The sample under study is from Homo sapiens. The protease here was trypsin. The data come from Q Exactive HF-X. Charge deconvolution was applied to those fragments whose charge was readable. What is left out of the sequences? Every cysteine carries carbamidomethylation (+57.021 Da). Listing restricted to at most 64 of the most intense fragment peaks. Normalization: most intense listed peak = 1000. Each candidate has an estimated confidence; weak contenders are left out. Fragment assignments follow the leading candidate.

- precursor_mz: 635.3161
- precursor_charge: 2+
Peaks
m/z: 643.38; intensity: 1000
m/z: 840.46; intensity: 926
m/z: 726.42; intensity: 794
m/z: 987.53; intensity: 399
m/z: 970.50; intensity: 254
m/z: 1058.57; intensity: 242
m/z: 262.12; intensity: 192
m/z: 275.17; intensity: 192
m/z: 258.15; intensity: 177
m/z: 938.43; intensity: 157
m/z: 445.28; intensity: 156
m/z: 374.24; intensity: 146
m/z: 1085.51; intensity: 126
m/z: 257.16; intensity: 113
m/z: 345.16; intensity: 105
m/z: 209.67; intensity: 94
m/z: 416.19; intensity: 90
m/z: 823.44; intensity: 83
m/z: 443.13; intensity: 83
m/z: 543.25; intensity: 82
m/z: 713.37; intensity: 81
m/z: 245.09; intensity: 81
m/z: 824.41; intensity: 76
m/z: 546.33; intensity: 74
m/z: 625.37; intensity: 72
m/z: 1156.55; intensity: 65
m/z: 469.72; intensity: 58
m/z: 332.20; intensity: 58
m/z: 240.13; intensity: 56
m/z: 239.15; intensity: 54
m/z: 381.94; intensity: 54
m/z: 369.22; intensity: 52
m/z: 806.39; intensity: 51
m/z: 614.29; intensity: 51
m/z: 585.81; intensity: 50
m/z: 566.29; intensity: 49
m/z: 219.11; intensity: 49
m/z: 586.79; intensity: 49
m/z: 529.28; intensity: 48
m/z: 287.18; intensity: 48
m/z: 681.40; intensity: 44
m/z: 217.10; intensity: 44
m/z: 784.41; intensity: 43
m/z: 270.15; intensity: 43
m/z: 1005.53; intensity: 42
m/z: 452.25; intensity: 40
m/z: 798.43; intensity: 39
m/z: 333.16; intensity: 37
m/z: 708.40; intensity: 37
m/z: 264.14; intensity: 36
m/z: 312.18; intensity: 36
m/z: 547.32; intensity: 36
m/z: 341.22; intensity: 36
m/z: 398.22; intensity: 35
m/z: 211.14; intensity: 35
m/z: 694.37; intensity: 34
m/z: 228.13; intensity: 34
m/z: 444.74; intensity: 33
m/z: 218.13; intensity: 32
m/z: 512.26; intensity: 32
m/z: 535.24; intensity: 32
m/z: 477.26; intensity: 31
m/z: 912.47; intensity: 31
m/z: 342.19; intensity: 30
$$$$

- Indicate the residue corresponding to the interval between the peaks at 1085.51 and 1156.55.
  With a residue mass of 71.04, alanine (A) matches the gap of 71.04.

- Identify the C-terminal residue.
  The residue is lysine (K).

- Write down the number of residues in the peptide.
  Its length is 11 residues.

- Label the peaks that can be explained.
  m/z 219.11: internal AF
m/z 228.13: internal VQ
m/z 257.16: y(2)-H2O
m/z 258.15: y(2)-NH3
m/z 262.12: internal FN
m/z 270.15: internal PTA
m/z 275.17: y(2)
m/z 332.20: b(3)
m/z 333.16: internal AFN
m/z 369.22: internal PTAV
m/z 374.24: y(3)
m/z 443.13: internal FNT[Phospho]
m/z 445.28: y(4)
m/z 469.72: y(8)++
m/z 529.28: b(5)-H3PO4
m/z 543.25: y(9)++
m/z 546.33: y(5)
m/z 625.37: y(6)-H2O
m/z 643.38: y(6)
m/z 726.42: y(7)-H3PO4
m/z 798.43: b(8)-H3PO4
m/z 806.39: y(7)-H2O
m/z 824.41: y(7)
m/z 840.46: y(8)-H3PO4
m/z 938.43: y(8)
m/z 987.53: y(9)-H3PO4
m/z 1058.57: y(10)-H3PO4
m/z 1085.51: y(9)
m/z 1156.55: y(10)

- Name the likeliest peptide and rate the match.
  #1 IAFNT[Phospho]PTAVQK	high

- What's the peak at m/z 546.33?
  m/z 546.33 is due to y(5), that is, the last 5 residues (TAVQK), charge 1+.

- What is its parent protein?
  Integral membrane protein 2A (ITM2A, O43736), residues 4 to 14.

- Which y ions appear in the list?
  y2, y3, y4, y5, y6, y7, y8, y9 and y10.